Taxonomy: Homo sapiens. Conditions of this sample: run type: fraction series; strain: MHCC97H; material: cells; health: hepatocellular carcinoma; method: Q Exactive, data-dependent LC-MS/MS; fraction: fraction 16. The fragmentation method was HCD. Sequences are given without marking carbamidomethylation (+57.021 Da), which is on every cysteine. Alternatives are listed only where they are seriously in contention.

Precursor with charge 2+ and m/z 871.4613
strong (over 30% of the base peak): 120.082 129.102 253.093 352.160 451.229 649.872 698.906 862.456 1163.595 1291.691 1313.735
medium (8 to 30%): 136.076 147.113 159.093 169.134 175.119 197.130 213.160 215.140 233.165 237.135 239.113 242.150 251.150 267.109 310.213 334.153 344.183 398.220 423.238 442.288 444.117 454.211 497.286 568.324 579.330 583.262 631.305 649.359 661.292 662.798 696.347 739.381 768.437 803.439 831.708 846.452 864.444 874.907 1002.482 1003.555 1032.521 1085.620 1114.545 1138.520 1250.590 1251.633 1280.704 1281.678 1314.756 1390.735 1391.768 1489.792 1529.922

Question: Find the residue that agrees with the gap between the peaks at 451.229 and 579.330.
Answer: The residue matching the gap of 128.101 is lysine (K), residue mass 128.095.

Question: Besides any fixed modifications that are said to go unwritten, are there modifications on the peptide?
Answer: No modifications to list.

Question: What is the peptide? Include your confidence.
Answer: HDVVKPAWLLECFK 99%

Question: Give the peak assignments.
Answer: imm(F) (120.082) | y1-H2O (129.102) | y1 (147.113) | imm(W) (159.093) | b2 (253.093) | b3-H2O (334.153) | b3 (352.160) | a4 (423.238) | b4 (451.229) | y3 (454.211) | b5 (579.330) | y4 (583.262) | y5 (696.347) | prec-H2O++ (862.456) | y9 (1163.595) | y10 (1291.691) | y11 (1390.735)

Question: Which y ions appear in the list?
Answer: y1, y3, y4, y5, y9, y10 and y11.

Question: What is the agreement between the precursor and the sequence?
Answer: That is an error of +3.4 ppm, since the calculated m/z is 871.4584.

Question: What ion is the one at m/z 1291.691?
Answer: m/z 1291.691 is assigned as y10, that is, the last 10 residues (KPAWLLECFK), charge 1+.

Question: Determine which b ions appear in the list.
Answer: b2, b3, b4 and b5.